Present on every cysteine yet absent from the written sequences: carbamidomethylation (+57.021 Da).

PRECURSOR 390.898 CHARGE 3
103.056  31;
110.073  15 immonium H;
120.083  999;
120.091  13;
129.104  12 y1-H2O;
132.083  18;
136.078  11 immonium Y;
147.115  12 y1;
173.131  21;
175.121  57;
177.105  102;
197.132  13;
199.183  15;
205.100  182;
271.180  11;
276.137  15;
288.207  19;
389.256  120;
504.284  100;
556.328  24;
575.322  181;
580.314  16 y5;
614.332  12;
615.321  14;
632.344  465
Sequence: QILVHYVGNK (prob. 0.60)
Neutral mass: 1169.672 Da

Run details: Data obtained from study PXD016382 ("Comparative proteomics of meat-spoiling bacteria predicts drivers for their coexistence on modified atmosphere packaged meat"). Sample details: material: bacterial cells; medium: meat simulation medium; time: exponential growth phase. Protein cleavage by trypsin. Acquired on Q Exactive HF-X with HCD.